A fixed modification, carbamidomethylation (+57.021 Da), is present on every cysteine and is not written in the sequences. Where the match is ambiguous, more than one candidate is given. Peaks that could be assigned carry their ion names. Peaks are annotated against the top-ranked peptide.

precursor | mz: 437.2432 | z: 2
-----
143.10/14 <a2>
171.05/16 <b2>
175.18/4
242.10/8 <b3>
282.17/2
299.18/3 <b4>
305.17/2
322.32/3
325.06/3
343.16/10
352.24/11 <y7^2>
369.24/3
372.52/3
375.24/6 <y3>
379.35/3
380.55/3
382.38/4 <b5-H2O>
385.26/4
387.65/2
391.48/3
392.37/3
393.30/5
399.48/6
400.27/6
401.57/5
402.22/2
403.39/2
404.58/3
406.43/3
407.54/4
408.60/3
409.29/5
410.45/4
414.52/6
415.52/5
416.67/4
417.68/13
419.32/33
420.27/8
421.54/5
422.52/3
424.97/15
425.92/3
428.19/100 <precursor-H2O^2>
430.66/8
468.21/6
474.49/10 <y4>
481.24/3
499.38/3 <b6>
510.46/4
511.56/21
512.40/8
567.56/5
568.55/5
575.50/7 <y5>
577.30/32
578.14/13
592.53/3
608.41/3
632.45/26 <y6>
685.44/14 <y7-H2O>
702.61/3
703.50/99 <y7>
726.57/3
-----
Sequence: AVAGTVNNK
Certainty: near certain, 99%
Alternatives: none
Mods: none
Calculated mass: 872.4716 Da
Mass error: +0.3 ppm
Explained intensity: 51%
Backbone bonds with an ion: 5 of 8
Order not shown by the fragments: A1-V2, N7-K9

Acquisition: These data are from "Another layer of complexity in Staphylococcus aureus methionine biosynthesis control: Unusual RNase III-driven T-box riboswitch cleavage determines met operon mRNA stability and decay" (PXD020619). The analysed material came from Staphylococcus aureus subsp. aureus str. Newman. The digestion used trypsin. The technique used to fragment the peptides was CID. Expect fragment mass errors of up to 0.5 m/z.